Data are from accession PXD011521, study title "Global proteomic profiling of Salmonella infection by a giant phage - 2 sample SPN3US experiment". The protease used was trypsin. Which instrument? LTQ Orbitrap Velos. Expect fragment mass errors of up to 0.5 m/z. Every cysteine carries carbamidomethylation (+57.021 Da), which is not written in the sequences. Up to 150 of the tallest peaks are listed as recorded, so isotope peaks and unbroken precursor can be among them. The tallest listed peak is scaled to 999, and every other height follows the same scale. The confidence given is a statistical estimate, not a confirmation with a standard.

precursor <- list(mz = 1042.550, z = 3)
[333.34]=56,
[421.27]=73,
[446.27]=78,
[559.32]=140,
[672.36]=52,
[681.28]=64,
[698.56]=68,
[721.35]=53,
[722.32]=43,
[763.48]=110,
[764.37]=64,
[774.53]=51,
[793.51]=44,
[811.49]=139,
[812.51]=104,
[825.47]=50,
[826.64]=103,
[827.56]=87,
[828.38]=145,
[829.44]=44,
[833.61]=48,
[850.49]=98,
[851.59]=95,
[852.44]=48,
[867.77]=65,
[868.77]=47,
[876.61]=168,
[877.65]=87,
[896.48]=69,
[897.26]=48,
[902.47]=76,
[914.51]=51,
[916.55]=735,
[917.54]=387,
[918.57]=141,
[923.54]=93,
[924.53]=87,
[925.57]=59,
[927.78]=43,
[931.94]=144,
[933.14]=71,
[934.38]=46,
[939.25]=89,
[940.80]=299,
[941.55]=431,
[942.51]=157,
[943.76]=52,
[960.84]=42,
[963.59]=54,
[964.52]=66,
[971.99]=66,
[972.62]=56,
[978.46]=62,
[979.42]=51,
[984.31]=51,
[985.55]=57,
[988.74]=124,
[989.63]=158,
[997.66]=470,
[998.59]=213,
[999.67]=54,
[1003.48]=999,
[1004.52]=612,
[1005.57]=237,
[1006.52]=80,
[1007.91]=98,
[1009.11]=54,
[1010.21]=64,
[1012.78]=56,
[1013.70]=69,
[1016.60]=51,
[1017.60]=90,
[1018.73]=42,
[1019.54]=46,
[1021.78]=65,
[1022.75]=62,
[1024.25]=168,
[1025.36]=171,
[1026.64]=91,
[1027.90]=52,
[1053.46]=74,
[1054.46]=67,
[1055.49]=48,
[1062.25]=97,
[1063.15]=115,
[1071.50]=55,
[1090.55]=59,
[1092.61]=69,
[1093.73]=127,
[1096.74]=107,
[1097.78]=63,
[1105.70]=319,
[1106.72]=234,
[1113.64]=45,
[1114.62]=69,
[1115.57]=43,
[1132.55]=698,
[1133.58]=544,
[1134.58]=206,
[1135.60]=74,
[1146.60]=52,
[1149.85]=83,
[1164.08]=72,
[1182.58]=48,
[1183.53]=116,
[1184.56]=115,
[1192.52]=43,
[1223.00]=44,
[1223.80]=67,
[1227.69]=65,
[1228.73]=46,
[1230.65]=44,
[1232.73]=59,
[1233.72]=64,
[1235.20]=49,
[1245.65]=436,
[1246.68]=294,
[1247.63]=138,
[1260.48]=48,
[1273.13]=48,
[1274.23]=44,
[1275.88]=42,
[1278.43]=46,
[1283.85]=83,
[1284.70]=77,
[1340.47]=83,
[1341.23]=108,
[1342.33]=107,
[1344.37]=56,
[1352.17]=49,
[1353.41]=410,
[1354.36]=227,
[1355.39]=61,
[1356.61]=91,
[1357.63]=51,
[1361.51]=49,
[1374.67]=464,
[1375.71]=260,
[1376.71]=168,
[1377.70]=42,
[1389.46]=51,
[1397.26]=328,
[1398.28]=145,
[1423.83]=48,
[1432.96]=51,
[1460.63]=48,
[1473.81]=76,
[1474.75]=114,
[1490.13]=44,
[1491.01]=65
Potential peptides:
1. GYLSPYFINKPE[Methyl]TGAVELESPFILLADK, probability 85%
PTMs: methylation on E12
Elemental formula: C148H225N31O43
Calculated monoisotopic mass: 3124.6373 Da
Share of listed intensity explained: 45%
Observed mass: 3124.628 Da
Residues whose order the peaks leave open: G1-S4, P5-Y6, I8-K10, E12-A15, P21-F22, L25-K28
Labelled peaks: 446.27 [y4] | 559.32 [y5] | 672.36 [y6] | 681.28 [b6] | 828.38 [b7] | 829.44 [b7 M+1] | 876.61 [b16 2+] | 916.55 [y8] | 917.54 [y8 M+1] | 923.54 [y17 2+] | 940.80 [b17 2+] | 971.99 [y18 2+] | 985.55 [y9-H2O] | 997.66 [b18 2+] | 1003.48 [y9] | 1004.52 [y9 M+1] | 1062.25 [b19 2+] | 1096.74 [b20-H2O 2+] | 1105.70 [b20 2+] | 1132.55 [y10] | 1133.58 [y10 M+1] | 1149.85 [y21 2+] | 1183.53 [b10] | 1245.65 [y11] | 1246.68 [y11 M+1] | 1353.41 [y24 2+] | 1374.67 [y12] | 1375.71 [y12 M+1] | 1473.81 [y13]